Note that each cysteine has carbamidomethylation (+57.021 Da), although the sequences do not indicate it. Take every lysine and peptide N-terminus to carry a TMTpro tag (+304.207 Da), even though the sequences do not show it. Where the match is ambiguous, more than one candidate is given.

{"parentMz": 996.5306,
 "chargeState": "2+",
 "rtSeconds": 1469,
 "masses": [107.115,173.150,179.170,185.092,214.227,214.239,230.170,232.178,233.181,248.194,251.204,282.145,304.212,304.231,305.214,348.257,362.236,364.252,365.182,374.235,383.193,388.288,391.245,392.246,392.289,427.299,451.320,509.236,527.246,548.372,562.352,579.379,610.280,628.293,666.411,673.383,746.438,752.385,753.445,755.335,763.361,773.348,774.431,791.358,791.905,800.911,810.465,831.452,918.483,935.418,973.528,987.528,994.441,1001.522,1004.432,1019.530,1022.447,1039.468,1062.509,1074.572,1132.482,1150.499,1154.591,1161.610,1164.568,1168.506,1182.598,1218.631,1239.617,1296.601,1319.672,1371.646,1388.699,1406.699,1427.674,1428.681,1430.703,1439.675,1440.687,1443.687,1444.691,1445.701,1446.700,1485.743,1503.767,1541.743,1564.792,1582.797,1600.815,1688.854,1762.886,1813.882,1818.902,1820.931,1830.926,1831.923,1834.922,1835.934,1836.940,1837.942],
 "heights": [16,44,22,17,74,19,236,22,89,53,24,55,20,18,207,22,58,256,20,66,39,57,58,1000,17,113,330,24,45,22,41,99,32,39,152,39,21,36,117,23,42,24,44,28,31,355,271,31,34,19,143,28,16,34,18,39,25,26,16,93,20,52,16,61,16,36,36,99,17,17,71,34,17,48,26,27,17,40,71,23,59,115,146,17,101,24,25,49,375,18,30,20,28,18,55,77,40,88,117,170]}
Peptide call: SPPSTGSTYGSSQK (0.99)
PTMs: only the fixed ones
Elemental formula: C73[13C]14H140N18[15N]4O30
Calculated monoisotopic mass: 1991.0457 Da
Precursor error: +0.5 ppm
Protein's organism: Homo sapiens
Order not fixed by the main ion series: none
Labelled peaks: 185.09 int. PS, 282.15 int. PPS, 305.21 intact tag, 364.25 a1, 383.19 int. PPST, 392.25 b1, 451.32 y1, 527.25 int. PPSTGS, 562.35 y2-NH3, 579.38 y2, 666.41 y3, 673.38 b4, 746.44 a5, 752.39 y12^2+, 753.45 y4, 774.43 b5, 791.91 y13-H2O^2+, 800.91 y13^2+, 810.47 y5, 831.45 b6, 918.48 b7, 973.53 y6, 987.53 parent-H2O^2+, 1001.52 b8-H2O, 1019.53 b8, 1074.57 y7, 1161.61 y8, 1182.60 b9, 1218.63 y9, 1239.62 b10, 1319.67 y10, 1388.70 y11-H2O, 1406.70 y11, 1485.74 y12-H2O, 1503.77 y12, 1541.74 b13, 1582.80 y13-H2O, 1600.82 y13

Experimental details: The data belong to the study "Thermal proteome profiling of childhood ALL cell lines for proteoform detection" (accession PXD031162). Species of origin: Homo sapiens. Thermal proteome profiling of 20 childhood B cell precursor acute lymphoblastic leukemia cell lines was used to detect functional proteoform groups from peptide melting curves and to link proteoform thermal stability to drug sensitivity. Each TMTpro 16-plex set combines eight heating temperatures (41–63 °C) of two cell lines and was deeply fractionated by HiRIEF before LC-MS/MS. The sample: material: cells; health: childhood B cell precursor acute lymphoblastic leukemia; extract: soluble protein after heat treatment; fraction: 56. enzyme=trypsin. For these measurements the instrument was Q Exactive HF and fragmentation was done by HCD.